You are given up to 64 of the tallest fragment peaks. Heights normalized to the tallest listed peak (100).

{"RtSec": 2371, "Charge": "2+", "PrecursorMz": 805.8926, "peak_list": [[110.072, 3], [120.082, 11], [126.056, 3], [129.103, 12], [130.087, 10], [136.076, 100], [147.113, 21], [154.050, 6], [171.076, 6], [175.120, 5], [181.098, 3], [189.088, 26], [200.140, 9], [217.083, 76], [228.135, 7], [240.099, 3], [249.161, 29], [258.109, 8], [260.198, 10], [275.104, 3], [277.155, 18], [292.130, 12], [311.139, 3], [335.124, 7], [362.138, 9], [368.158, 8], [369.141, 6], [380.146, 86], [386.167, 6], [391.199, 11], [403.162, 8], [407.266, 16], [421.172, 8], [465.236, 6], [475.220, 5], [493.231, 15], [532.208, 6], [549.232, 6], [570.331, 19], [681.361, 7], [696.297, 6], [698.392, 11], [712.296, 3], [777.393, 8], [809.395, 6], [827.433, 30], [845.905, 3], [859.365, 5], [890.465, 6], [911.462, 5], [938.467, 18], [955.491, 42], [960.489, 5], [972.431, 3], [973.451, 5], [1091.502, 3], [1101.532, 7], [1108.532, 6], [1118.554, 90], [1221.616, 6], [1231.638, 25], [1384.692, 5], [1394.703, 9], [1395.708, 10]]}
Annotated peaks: 147.113 = y1 +K, 260.198 = y2 +I, 407.266 = y3 +F, 570.331 = y4 +Y, 698.392 = y5 +Q, 827.433 = y6 +E, 955.491 = y7 +Q, 1118.554 = y8 +Y, 1231.638 = y9 +L, 1394.703 = y10 +Y, 217.083 = b2 +SE, 380.146 = b3 +Y, 493.231 = b4 +L, 129.103 = y1-H2O, 130.087 = y1-NH3, 681.361 = y5-NH3, 938.467 = y7-NH3, 1101.532 = y8-NH3, 362.138 = b3-H2O, 475.220 = b4-H2O, 189.088 = a2, 465.236 = a4, 240.099 = int(QE-H2O), 249.161 = int(YL-CO), 258.109 = int(QE), 277.155 = int(YL), 292.130 = int(YQ), 311.139 = int(YF), 368.158 = int(QEQ-H2O), 386.167 = int(QEQ), 403.162 = int(YQE-H2O), 421.172 = int(YQE), 549.232 = int(YQEQ), 120.082 = Imm-F, 136.076 = Imm-Y, 1395.708 = y10 iso1
Top hit: SEYLYQEQYFIK 99%
Modified residues: none
Chemical formula: C77H107N15O23
Share of listed intensity explained: 84%
From protein: Cell growth regulator with RING finger domain protein 1 (CGRRF1, Q99675)
Location: 132-143
Protein's organism: Homo sapiens
Measured neutral mass: 1609.771 Da
Order not fixed by the main ion series: S1-E2

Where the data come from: This sample is of Homo sapiens origin. Fragmentation by HCD.